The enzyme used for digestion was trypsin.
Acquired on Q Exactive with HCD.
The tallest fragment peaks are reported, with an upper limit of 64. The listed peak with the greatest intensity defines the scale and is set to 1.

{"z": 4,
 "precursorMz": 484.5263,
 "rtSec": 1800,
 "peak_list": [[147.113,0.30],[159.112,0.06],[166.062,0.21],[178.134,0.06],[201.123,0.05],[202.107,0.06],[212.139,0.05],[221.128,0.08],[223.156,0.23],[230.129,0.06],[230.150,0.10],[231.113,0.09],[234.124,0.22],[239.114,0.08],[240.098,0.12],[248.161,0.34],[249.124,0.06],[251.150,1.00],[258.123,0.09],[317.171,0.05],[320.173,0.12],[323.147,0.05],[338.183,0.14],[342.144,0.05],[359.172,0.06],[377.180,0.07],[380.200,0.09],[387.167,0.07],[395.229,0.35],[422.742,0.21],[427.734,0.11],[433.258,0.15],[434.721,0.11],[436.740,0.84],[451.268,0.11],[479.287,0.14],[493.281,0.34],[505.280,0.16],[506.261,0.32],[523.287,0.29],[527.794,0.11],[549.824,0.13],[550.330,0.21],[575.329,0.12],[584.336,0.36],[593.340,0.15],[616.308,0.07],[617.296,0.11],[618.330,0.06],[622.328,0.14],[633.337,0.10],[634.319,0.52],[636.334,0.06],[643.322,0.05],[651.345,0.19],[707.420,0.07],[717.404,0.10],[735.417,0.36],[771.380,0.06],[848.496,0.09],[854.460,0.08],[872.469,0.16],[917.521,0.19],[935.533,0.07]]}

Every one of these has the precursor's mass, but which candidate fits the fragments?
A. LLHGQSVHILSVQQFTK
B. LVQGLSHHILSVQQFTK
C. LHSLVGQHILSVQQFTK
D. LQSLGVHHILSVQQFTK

C
b and y ions matched to peaks: 12 for A, 11 for B, 15 for C and 11 for D.

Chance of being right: 99%
Peak identities: y1 147.113, y2 248.161, y3 395.229, y4 523.287, y5 651.345, b2 251.150, b3 338.183, b4 451.268, b5 550.330, b7 735.417, b8 872.469, b8²⁺ 436.740, b9²⁺ 493.281, b10²⁺ 549.824, b11²⁺ 593.340, y2-H2O 230.150, y4-H2O 505.280, y4-NH3 506.261, y5-H2O 633.337, y5-NH3 634.319, y5-H2O²⁺ 317.171, b3-H2O 320.173, b4-H2O 433.258, b7-H2O 717.404, b8-H2O 854.460, b8-H2O²⁺ 427.734, b11-H2O²⁺ 584.336, a2 223.156, a7 707.420, internal SL 201.123, internal FT-CO 221.128, internal FT-H2O 231.113, internal FT 249.124, internal GQH 323.147, internal QFT-H2O 359.172, internal QFT 377.180